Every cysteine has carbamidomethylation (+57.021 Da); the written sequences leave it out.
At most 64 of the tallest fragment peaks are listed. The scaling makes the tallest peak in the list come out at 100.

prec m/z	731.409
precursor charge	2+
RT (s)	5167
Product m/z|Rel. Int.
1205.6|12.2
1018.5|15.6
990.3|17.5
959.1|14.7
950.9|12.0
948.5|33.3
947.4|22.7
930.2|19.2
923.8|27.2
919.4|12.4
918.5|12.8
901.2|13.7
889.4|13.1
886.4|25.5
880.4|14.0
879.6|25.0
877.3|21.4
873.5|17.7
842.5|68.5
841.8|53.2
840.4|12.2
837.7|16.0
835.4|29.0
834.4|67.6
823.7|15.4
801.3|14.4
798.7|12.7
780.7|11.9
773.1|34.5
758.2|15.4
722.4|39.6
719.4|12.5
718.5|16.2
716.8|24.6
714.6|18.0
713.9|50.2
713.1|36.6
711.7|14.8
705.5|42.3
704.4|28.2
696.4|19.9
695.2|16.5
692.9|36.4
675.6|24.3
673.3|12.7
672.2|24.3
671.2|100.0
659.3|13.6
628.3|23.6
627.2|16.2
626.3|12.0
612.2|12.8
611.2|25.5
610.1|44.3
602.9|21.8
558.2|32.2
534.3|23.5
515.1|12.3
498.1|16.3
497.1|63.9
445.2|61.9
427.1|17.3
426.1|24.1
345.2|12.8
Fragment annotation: 445.2 y4, 558.2 y5 +L, 671.2 y6 +I, 834.4 y7 +Y, 947.4 y8 +L, 1018.5 y9 +A, 602.9 y10^2+ +W, 515.1 b4, 628.3 b5 +L, 426.1 b3-18, 497.1 b4-18, 610.1 b5-18, 886.4 b7-18, 722.4 prec-18^2+, 672.2 y6 isotope, 835.4 y7 isotope
Candidate: EQWALYILNAIK
How sure: 0.99
Molecular formula: C70H108N16O18
Monoisotopic mass: 1460.8028 Da
Stretches of unproven order: E1-Q2, N9-K12

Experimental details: The proteins had been digested by trypsin. Dissociation method: CID. Expect fragment mass errors of up to 0.5 m/z.